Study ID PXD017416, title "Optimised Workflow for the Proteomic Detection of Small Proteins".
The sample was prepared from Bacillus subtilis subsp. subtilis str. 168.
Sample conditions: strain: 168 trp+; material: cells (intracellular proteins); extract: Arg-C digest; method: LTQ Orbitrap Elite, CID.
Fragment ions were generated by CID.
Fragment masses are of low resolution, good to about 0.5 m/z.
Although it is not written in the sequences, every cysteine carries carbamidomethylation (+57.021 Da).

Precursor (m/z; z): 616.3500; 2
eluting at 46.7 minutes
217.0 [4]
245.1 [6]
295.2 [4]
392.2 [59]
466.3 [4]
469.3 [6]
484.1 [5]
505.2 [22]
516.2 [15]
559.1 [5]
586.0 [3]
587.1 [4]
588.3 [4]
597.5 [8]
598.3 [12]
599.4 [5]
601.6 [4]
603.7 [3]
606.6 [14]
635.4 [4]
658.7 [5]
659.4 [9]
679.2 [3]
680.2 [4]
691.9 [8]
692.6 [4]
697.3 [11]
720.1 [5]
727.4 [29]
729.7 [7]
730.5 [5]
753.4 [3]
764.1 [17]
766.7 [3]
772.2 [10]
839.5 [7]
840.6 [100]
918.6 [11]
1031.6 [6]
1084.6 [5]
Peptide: SLIGKEVLPFE, high
Molecular formula: C58H94N12O17
Mass error: -0.4 ppm
Bonds covered: 6 of 10
Source protein: Alkyl hydroperoxide reductase C (ahpC, P80239)
Neutral mass: 1230.685 Da
Peptide ends: one end was not made by the enzyme
Peaks accounted for: y2+ (295.2), y3+ (392.2), y4+ (505.2), y9++ (516.2), b7+ (727.4), b8+ (840.6), y8+ (918.6), y9+ (1031.6), b10+ (1084.6)